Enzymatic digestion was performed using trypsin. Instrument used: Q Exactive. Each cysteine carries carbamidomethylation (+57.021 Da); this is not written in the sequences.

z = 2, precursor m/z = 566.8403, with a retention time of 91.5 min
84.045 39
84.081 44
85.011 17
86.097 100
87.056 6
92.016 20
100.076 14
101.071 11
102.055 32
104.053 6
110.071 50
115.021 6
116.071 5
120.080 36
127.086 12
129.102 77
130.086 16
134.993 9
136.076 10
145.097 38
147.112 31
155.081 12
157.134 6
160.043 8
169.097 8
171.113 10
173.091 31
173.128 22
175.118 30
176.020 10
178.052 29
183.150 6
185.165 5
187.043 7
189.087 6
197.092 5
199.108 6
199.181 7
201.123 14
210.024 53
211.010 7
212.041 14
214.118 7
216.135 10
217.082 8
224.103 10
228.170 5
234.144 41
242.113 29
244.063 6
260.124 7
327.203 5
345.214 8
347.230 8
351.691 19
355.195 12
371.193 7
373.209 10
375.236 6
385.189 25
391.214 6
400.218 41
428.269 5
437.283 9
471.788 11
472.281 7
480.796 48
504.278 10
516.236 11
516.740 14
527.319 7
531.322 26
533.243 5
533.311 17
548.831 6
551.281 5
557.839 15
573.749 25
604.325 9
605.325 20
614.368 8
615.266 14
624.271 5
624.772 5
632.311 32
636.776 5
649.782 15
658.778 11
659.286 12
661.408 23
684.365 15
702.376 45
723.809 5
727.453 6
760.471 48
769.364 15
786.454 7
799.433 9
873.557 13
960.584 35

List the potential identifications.
ATSIVKWISK [0.99]

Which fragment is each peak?
84.081 (Imm-K-NH3) | 86.097 (Imm-L/I) | 129.102 (y1-H2O) | 130.086 (y1-NH3) | 145.097 (a2) | 147.112 (y1) | 155.081 (b2-H2O) | 173.091 (b2) | 216.135 (y2-H2O) | 234.144 (y2) | 242.113 (b3-H2O) | 260.124 (b3) | 345.214 (a4) | 347.230 (y3) | 355.195 (b4-H2O) | 373.209 (b4) | 428.269 (y7-H2O 2+) | 437.283 (y7 2+) | 471.788 (y8-H2O 2+) | 472.281 (b5) | 480.796 (y8 2+) | 531.322 (y9 2+) | 533.311 (y4) | 557.839 (prec-H2O 2+) | 661.408 (y5) | 760.471 (y6) | 786.454 (b7) | 873.557 (y7) | 960.584 (y8)
Likely also present: NRDFVHFDDTSEPPTETVR, charge 4, m/z 566.27; its peaks: 175.118 (y1) | 375.236 (y3) | 504.278 (y4) | 605.325 (y5) | 702.376 (y6) | 799.433 (y7)